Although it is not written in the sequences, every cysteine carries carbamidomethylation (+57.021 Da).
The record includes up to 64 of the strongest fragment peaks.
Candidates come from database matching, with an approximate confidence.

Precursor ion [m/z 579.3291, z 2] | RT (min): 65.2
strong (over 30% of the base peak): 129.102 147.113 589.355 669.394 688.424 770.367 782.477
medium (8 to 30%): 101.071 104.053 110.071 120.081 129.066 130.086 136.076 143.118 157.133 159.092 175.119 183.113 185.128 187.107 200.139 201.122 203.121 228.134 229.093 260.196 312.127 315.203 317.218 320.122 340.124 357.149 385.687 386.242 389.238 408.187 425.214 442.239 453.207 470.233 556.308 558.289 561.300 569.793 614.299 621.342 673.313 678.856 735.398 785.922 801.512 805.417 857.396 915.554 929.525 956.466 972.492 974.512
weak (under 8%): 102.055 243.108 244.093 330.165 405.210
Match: AGNNIVSLELK
Match confidence: 99%
Modified residues: none
Chemical formula: C50H88N14O17
Calculated mass: 1156.6452 Da
Error: -1.3 ppm
Explained intensity: 38%
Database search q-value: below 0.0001
Measured neutral mass: 1156.644 Da
Order taken from the database: A1-G2, S7-L8
Fragment annotation:
a2: 101.071
Imm-E: 102.055
b2: 129.066
y1-H2O: 129.102
y1-NH3: 130.086
y1: 147.113
b3: 243.108
y2: 260.196
SLE internal: 330.165
b4-NH3: 340.124
b4: 357.149
y3: 389.238
a5: 442.239
b5-NH3: 453.207
b5: 470.233
y5: 589.355
y6: 688.424
y7: 801.512
y8: 915.554
Probable co-eluting peptide: KNELALIVSPDGDAPAK (3+), giving y3 315.203, y4 386.242, b5 556.308, y6 558.289, b6 669.394, y7 673.313, y8 770.367, b7 782.477, y9 857.396, y10 956.466

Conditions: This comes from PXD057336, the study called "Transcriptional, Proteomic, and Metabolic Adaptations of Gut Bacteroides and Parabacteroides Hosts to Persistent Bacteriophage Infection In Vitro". The enzyme used for digestion was trypsin. Instrument: Orbitrap Exploris 480, HCD.